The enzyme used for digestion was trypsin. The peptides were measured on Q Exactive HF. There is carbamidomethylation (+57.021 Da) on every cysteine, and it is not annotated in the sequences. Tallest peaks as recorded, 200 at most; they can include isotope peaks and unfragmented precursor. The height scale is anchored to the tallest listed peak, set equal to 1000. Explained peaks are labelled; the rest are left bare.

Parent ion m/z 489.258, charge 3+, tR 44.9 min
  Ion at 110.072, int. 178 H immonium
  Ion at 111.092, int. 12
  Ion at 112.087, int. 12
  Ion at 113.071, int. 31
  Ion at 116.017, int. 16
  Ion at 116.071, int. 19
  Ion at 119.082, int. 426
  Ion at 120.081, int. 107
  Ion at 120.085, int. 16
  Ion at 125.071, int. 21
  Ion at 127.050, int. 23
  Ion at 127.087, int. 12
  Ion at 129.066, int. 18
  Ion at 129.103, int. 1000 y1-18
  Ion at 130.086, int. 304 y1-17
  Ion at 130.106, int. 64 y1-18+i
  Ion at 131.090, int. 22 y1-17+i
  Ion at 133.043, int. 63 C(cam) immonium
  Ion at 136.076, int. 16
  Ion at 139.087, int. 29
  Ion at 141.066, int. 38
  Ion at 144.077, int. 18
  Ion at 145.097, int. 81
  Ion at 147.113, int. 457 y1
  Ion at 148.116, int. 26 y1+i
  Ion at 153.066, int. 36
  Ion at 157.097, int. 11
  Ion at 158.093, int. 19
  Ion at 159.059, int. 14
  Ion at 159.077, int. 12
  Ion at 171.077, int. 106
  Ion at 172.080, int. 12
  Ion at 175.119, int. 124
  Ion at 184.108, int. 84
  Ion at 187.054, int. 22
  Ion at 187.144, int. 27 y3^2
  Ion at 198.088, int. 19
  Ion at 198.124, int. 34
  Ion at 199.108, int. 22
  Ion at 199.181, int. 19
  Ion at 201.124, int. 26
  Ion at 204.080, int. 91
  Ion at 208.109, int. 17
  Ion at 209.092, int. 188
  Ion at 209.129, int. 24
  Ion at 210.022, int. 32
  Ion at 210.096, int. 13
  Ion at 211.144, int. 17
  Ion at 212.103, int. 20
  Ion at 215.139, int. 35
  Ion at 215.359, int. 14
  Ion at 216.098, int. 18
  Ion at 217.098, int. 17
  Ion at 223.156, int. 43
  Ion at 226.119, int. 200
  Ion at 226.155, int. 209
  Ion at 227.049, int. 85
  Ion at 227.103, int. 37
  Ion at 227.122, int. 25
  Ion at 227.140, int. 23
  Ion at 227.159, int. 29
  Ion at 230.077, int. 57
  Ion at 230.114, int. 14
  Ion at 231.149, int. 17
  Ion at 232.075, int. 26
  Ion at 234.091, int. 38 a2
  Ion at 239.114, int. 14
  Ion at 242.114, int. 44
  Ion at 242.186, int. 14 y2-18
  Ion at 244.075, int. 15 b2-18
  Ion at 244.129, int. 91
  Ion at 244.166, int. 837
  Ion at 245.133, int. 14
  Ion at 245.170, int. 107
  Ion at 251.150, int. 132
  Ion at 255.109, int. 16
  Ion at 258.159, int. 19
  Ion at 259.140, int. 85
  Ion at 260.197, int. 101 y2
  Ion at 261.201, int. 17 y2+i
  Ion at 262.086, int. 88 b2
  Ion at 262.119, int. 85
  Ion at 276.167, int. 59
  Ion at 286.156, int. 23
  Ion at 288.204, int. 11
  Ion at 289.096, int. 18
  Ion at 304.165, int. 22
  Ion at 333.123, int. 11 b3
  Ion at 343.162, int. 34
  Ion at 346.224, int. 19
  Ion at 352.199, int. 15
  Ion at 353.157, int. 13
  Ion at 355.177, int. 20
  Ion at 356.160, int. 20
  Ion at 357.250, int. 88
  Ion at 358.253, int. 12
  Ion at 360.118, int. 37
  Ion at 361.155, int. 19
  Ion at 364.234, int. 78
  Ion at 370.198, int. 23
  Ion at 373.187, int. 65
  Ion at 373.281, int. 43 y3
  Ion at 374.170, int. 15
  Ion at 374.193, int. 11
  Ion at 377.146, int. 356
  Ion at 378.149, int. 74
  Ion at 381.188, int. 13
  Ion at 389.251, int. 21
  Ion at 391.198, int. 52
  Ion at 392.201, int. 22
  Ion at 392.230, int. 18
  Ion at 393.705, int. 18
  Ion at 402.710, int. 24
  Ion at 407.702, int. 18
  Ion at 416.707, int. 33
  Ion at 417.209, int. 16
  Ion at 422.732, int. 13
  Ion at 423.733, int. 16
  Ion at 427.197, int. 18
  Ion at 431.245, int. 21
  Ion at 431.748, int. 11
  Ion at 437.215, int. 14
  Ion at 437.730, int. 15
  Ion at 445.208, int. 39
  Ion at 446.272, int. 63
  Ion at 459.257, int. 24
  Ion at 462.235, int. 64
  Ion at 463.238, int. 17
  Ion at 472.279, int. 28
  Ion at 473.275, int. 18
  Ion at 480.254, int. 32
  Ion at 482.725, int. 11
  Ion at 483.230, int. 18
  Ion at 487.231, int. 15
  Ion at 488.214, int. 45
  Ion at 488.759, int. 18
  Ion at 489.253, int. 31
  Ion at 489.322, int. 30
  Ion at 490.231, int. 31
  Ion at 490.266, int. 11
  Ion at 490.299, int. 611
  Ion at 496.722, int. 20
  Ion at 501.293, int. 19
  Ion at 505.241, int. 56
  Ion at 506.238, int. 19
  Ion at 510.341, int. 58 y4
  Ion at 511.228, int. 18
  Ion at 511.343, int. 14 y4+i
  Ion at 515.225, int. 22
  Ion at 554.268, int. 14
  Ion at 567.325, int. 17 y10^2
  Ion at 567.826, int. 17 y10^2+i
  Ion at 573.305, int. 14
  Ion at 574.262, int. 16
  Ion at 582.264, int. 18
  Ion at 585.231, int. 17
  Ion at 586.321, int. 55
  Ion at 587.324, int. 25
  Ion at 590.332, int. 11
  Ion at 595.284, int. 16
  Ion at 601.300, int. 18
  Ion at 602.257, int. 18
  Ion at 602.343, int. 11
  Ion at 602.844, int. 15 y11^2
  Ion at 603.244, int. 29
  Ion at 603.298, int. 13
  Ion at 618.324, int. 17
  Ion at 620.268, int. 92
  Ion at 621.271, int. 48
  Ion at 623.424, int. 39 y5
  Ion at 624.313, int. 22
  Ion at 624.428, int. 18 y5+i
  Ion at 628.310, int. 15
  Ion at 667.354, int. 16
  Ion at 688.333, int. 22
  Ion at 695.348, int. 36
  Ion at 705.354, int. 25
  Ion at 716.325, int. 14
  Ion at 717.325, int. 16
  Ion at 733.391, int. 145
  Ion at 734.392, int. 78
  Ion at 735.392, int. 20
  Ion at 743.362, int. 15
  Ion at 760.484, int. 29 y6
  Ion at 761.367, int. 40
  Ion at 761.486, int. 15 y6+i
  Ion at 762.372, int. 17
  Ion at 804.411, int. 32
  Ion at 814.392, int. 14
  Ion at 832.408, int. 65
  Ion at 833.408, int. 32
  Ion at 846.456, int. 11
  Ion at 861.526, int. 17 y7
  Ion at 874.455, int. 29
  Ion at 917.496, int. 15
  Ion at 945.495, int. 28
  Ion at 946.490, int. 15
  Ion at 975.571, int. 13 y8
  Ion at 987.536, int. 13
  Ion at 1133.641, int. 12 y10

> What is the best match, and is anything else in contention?
TCAGTNTHLHLIK, probability 99%